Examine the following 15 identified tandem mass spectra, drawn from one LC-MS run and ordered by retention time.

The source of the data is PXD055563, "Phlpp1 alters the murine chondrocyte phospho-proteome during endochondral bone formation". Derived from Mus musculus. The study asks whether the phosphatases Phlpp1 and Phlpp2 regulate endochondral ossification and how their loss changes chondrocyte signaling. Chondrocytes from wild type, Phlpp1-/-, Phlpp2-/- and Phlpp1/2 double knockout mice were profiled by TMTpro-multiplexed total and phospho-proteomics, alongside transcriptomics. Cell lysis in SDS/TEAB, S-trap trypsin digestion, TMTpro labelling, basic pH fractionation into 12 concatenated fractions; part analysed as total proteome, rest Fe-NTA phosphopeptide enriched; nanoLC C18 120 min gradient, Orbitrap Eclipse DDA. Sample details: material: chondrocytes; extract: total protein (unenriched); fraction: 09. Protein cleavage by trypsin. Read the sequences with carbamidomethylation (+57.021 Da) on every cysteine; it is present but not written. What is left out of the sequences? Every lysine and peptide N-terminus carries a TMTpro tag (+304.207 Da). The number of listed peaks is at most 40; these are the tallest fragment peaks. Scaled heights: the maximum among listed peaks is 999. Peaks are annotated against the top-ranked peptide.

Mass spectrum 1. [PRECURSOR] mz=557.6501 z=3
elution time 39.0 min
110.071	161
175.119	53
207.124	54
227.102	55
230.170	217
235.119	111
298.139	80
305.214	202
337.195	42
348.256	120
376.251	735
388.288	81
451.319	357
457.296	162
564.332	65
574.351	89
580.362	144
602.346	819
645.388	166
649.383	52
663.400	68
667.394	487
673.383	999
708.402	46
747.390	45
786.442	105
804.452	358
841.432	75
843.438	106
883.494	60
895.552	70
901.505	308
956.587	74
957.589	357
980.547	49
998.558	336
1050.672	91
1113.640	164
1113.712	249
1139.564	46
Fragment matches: 451.319 y1 +K | 580.362 y2 +E | 667.394 y3 +S | 804.452 y4 +H | 901.505 y5 +P | 998.558 y6 +P | 376.251 b1 +A | 602.346 b3 +PE | 673.383 b4 +A | 649.383 y3-H2O | 786.442 y4-H2O | 883.494 y5-H2O | 980.547 y6-H2O | 348.256 a1 | 574.351 a3 | 645.388 a4 | 207.124 int(PH-CO) | 227.102 int(PE) | 235.119 int(PH) | 298.139 int(PEA) | 110.071 immonium H | 305.214 tag ion
First choice: APEAPPHSEK
Match probability: 0.99
Explained intensity: 74%
Bonds covered: 8 of 9
Neutral mass: 1669.928 Da

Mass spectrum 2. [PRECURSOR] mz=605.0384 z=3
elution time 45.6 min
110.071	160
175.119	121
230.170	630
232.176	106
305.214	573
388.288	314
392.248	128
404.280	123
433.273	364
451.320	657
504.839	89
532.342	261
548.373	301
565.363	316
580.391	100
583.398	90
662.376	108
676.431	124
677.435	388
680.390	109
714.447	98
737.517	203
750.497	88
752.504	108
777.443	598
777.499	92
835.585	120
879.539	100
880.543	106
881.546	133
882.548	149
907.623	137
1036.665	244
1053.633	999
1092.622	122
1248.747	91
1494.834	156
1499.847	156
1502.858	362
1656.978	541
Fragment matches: 451.320 y1 +K | 565.363 y2 +N | 680.390 y3 +D | 777.443 y4 +P | 737.517 b1 +K | 907.623 b3 +VA | 1036.665 b4 +E | 1248.747 b6 +PD | 662.376 y3-H2O | 305.214 tag ion
First choice: KVAEPDNK
Match probability: 0.99
Explained intensity: 31%
Bonds covered: 6 of 7
Neutral mass: 1812.093 Da

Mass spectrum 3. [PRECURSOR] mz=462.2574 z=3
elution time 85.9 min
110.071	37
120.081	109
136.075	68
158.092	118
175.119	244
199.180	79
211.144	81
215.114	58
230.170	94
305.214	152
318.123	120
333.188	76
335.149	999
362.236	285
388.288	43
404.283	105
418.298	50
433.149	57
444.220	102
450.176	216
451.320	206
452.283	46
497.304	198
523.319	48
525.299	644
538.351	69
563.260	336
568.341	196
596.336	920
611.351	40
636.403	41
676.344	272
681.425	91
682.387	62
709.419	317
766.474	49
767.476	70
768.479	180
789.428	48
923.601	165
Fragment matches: 175.119 y1 +R | 335.149 y2 +C | 450.176 y3 +D | 563.260 y4 +I | 676.344 y5 +L | 789.428 y6 +L | 362.236 b1 +G | 525.299 b2 +Y | 596.336 b3 +A | 709.419 b4 +L | 158.092 y1-NH3 | 318.123 y2-NH3 | 433.149 y3-NH3 | 497.304 a2 | 568.341 a3 | 681.425 a4 | 136.075 immonium Y | 305.214 tag ion
First choice: GYALLIDCR
Match probability: 0.99
Explained intensity: 74%
Bonds covered: 8 of 8
Neutral mass: 1383.750 Da

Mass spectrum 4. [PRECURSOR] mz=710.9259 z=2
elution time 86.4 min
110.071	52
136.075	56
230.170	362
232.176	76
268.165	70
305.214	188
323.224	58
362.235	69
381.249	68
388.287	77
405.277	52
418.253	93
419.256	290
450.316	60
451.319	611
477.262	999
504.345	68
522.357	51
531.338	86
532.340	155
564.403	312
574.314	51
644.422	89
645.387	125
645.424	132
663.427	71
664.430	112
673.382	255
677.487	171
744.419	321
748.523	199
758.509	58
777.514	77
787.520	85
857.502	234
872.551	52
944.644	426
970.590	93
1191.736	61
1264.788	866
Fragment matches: 451.319 y1 +K | 522.357 y2 +A | 419.256 b1 +N | 504.345 y2-H2O | 305.214 tag ion
First choice: NVSFFAK
Match probability: 0.90
Explained intensity: 16%
Bonds covered: 3 of 6
Neutral mass: 1419.837 Da
Apparently also in the isolation window: GDPVAILK [z=2] - 477.262 b2 | 564.403 y2 | 574.314 b3 | 673.382 b4 | 677.487 y3 | 744.419 b5 | 748.523 y4 | 857.502 b6 | 944.644 y6 | 970.590 b7

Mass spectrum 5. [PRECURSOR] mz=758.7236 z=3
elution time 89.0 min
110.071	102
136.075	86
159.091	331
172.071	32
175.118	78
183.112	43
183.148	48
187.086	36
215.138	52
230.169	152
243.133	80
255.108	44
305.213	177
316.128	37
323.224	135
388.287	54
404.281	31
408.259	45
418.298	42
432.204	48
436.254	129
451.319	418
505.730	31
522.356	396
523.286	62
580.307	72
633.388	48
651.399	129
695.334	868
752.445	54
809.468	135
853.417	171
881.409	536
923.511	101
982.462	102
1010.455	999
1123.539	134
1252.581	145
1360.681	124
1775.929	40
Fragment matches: 451.319 y1 +K | 522.356 y2 +A | 651.399 y3 +E | 752.445 y4 +T | 809.468 y5 +G | 923.511 y6 +N | 436.254 b1 +M | 523.286 b2 +S | 580.307 b3 +G | 695.334 b4 +D | 881.409 b5 +W | 1010.455 b6 +E | 1123.539 b7 +L | 1252.581 b8 +E | 633.388 y3-H2O | 408.259 a1 | 853.417 a5 | 982.462 a6 | 172.071 int(NG) | 215.138 int(EL-CO) | 243.133 int(EL) | 316.128 int(WE) | 159.091 immonium W | 305.213 tag ion
First choice: MSGDWELEVNGTEAK
Match probability: 0.99
Explained intensity: 83%
Bonds covered: 14 of 14
Neutral mass: 2273.149 Da

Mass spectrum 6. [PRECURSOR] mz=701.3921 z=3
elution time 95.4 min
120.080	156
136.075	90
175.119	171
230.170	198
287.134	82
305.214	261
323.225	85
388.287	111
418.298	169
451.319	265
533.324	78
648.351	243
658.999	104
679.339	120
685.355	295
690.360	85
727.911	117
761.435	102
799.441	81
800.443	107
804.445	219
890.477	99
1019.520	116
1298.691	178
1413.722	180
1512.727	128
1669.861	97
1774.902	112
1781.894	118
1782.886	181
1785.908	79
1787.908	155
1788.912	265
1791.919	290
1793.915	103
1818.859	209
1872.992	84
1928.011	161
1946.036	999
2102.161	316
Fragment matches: 451.319 y1 +K | 727.911 y9^2+ | 418.298 b1 +L | 533.324 b2 +D | 648.351 b3 +D | 761.435 b4 +I | 890.477 b5 +E | 1019.520 b6 +E | 2102.161 prec | 120.080 immonium F | 305.214 tag ion
First choice: LDDIEEFESIRK
Match probability: 0.99
Explained intensity: 27%
Bonds covered: 7 of 11
Neutral mass: 2101.154 Da

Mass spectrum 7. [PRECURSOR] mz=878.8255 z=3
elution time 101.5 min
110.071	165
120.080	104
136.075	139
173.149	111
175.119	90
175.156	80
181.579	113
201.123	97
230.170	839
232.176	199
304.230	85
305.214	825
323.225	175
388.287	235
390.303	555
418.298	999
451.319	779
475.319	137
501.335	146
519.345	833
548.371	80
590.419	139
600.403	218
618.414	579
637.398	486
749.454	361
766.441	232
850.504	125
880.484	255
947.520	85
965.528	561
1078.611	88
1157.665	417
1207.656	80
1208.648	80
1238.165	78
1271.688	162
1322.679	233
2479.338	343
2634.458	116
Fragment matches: 451.319 y1 +K | 637.398 y2 +W | 766.441 y3 +E | 880.484 y4 +N | 418.298 b1 +L | 519.345 b2 +T | 618.414 b3 +V | 749.454 b4 +M | 850.504 b5 +T | 965.528 b6 +D | 1078.611 b7 +L | 1207.656 b8 +E | 1322.679 b9 +D | 501.335 b2-H2O | 600.403 b3-H2O | 947.520 b6-H2O | 390.303 a1 | 590.419 a3 | 2634.458 prec | 201.123 int(TV) | 305.214 tag ion
First choice: LTVMTDLEDKNEWK
Match probability: 0.99
Explained intensity: 68%
Bonds covered: 13 of 13
Neutral mass: 2633.455 Da

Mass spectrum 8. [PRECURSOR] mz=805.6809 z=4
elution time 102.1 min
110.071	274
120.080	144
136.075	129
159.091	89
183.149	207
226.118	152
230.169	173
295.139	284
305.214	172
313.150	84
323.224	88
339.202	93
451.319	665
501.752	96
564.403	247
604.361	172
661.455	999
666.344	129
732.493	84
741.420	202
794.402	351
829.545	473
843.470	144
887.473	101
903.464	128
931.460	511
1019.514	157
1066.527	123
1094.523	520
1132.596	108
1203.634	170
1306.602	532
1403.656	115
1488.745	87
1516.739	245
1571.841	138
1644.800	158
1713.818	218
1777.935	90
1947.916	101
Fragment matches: 451.319 y1 +K | 564.403 y2 +L | 661.455 y3 +P | 732.493 y4 +A | 829.545 y5 +P | 666.344 b3 +MTE | 794.402 b4 +Q | 931.460 b5 +H | 1094.523 b6 +Y | 1306.602 b8 +PD | 1403.656 b9 +P | 1516.739 b10 +I | 1644.800 b11 +Q | 1713.818 b12-H2O | 1947.916 b14-H2O | 903.464 a5 | 1066.527 a6 | 1488.745 a10 | 226.118 int(PQ) | 295.139 int(SPQ-H2O) | 313.150 int(SPQ) | 339.202 int(PIQ) | 110.071 immonium H | 120.080 immonium F | 136.075 immonium Y | 305.214 tag ion
First choice: MTEQHYPDPIQSFSPQSIPAPLK
Match probability: 0.99
Explained intensity: 78%
Bonds covered: 13 of 22
Neutral mass: 3218.694 Da

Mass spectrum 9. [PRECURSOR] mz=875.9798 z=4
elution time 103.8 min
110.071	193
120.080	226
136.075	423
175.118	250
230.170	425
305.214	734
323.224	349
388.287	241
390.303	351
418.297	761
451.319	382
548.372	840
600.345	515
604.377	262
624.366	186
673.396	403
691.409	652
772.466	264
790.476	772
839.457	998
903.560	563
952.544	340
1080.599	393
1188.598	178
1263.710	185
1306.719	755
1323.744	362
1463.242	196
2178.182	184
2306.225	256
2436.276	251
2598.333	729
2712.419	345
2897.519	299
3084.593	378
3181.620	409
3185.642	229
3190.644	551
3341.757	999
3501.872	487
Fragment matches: 175.118 y1 +R | 600.345 y6 | 1323.744 y12 | 2306.225 y17 | 2598.333 y19 +YE | 2897.519 y22 +SVI | 418.297 b1 +I | 604.377 b2 +W | 691.409 b3 +S | 790.476 b4 +V | 903.560 b5 +I | 673.396 b3-H2O | 772.466 b4-H2O | 390.303 a1 | 120.080 immonium F | 136.075 immonium Y | 305.214 tag ion
First choice: IWSVIYEENCFKPQTIQRPLASGR
Match probability: 0.90
Explained intensity: 45%
Bonds covered: 9 of 23
Neutral mass: 3499.890 Da

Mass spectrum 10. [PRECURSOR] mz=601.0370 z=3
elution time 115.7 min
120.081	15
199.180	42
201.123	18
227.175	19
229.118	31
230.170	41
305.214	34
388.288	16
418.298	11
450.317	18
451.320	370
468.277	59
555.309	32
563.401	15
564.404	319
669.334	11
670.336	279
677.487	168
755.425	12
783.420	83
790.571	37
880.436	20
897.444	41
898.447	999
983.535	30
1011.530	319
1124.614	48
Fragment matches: 451.320 y1 +K | 564.404 y2 +L | 677.487 y3 +L | 790.571 y4 +I | 468.277 b1 +Y | 555.309 b2 +S | 670.336 b3 +D | 783.420 b4 +I | 898.447 b5 +D | 1011.530 b6 +I | 1124.614 b7 +I | 880.436 b5-H2O | 755.425 a4 | 983.535 a6 | 199.180 int(II-CO) | 201.123 int(DI-CO) | 227.175 int(II) | 229.118 int(DI) | 305.214 tag ion
First choice: YSDIDIILLK
Match probability: 0.99
Explained intensity: 95%
Bonds covered: 9 of 9
Neutral mass: 1800.089 Da

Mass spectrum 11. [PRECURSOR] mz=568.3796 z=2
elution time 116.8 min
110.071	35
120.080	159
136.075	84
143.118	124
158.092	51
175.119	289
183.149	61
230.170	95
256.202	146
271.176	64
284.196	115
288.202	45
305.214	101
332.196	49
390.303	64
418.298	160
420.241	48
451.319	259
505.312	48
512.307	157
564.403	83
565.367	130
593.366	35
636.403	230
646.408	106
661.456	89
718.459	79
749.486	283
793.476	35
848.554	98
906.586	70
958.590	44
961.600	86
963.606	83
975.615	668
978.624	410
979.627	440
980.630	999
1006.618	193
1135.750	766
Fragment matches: 175.119 y1 +R | 288.202 y2 +L | 718.459 y6 | 418.298 b1 +L | 565.367 b2 +F | 636.403 b3 +A | 749.486 b4 +L | 848.554 b5 +V | 158.092 y1-NH3 | 271.176 y2-NH3 | 390.303 a1 | 1135.750 prec | 284.196 int(ALV) | 332.196 int(FAL) | 120.080 immonium F | 305.214 tag ion
First choice: LFALVLR
Match probability: 0.99
Explained intensity: 38%
Bonds covered: 6 of 6
Neutral mass: 1134.745 Da

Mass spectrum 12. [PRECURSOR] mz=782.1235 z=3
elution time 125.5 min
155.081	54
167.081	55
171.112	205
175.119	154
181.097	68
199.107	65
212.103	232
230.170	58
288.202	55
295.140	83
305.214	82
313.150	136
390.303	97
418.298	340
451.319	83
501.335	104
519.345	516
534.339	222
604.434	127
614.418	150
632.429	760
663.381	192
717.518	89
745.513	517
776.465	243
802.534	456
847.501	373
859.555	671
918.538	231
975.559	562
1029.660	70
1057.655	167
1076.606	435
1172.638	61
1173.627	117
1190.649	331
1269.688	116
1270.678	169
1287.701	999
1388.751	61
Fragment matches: 175.119 y1 +R | 288.202 y2 +L | 534.339 y4 +FV | 663.381 y5 +E | 776.465 y6 +L | 847.501 y7 +A | 918.538 y8 +A | 975.559 y9 +G | 1076.606 y10 +T | 1190.649 y11 +N | 1287.701 y12 +P | 1388.751 y13 +T | 418.298 b1 +L | 519.345 b2 +T | 632.429 b3 +L | 745.513 b4 +L | 802.534 b5 +G | 859.555 b6 +G | 1057.655 b8 +PT | 1172.638 y11-H2O | 1173.627 y11-NH3 | 1269.688 y12-H2O | 1270.678 y12-NH3 | 501.335 b2-H2O | 614.418 b3-H2O | 390.303 a1 | 604.434 a3 | 717.518 a4 | 1029.660 a8 | 155.081 int(GP) | 171.112 int(LG) | 181.097 int(PT-H2O) | 199.107 int(PT) | 212.103 int(PN) | 295.140 int(TPN-H2O) | 313.150 int(TPN) | 305.214 tag ion
First choice: LTLLGGPTPNTGAALEFVLR
Match probability: 0.99
Explained intensity: 98%
Bonds covered: 18 of 19
Neutral mass: 2343.349 Da

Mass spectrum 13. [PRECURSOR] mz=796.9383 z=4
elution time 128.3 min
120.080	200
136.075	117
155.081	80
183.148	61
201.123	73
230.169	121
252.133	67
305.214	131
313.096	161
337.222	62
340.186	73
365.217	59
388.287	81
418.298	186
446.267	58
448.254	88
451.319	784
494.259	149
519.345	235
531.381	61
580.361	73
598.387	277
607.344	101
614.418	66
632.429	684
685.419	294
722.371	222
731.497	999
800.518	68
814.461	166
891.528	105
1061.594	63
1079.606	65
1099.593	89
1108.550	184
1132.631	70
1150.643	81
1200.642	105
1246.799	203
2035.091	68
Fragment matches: 451.319 y1 +K | 598.387 y2 +F | 685.419 y3 +S | 814.461 y4 +E | 1099.593 y7 +GDL | 1200.642 y8 +T | 2035.091 y16 | 418.298 b1 +L | 519.345 b2 +T | 632.429 b3 +L | 731.497 b4 +V | 891.528 b5 +C | 1079.606 b7 +ST | 1150.643 b8 +A | 614.418 b3-H2O | 1061.594 b7-H2O | 1132.631 b8-H2O | 155.081 int(PG) | 252.133 int(PGP) | 340.186 int(PLE) | 365.217 int(PGPL) | 494.259 int(PGPLE) | 607.344 int(PGPLEL) | 120.080 immonium F | 305.214 tag ion
First choice: LTLVCSTAPGPLELDLTGDLESFK
Match probability: 0.99
Explained intensity: 76%
Bonds covered: 13 of 23
Neutral mass: 3183.724 Da

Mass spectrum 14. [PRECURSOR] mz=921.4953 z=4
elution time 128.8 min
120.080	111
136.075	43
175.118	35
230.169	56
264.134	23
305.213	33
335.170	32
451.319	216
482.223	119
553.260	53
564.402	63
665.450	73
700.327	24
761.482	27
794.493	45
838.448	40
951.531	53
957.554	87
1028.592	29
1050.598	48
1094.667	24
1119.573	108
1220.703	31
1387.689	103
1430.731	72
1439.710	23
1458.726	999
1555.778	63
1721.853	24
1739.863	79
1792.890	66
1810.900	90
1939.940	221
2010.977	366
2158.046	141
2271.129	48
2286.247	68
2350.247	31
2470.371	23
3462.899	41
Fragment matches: 451.319 y1 +K | 564.402 y2 +L | 665.450 y3 +T | 794.493 y4 +E | 957.554 y5 +Y | 1028.592 y6 +A | 1119.573 b7 | 1387.689 b11 | 1458.726 b12 +A | 1555.778 b13 +P | 1739.863 b15 +PS | 1810.900 b16 +A | 1939.940 b17 +E | 2010.977 b18 +A | 2158.046 b19 +F | 2271.129 b20 +L | 1721.853 b15-H2O | 1792.890 b16-H2O | 1430.731 a12 | 482.223 int(PPSAE) | 553.260 int(PPSAEA) | 120.080 immonium F | 136.075 immonium Y | 305.213 tag ion
First choice: YRPEPGDGPGGAPPSAEAFLLVATAYETLK
Match probability: 0.99
Explained intensity: 85%
Bonds covered: 16 of 29
Neutral mass: 3681.952 Da

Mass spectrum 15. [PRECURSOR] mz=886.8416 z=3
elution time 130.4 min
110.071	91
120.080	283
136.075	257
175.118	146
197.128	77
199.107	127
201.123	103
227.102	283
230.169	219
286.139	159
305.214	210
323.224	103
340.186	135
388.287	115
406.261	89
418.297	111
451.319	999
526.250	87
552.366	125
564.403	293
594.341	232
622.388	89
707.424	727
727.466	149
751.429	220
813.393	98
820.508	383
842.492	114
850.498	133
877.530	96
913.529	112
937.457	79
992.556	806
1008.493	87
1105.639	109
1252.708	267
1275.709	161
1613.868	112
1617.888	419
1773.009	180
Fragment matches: 451.319 y1 +K | 564.403 y2 +I | 727.466 y3 +Y | 842.492 y4 +D | 913.529 y5 +A | 1252.708 y8 +PEL | 406.261 b1 +T | 594.341 b3 +ST | 707.424 b4 +I | 820.508 b5 +L | 877.530 b6 +G | 992.556 b7 +D | 1105.639 b8 +I | 1275.709 b10-H2O | 199.107 int(PE-CO) | 201.123 int(SI) | 227.102 int(PE) | 286.139 int(LGD) | 340.186 int(IPE) | 526.250 int(PELAD) | 136.075 immonium Y | 305.214 tag ion
First choice: TSTILGDITSIPELADYIK
Match probability: 0.99
Explained intensity: 69%
Bonds covered: 13 of 18
Neutral mass: 2657.503 Da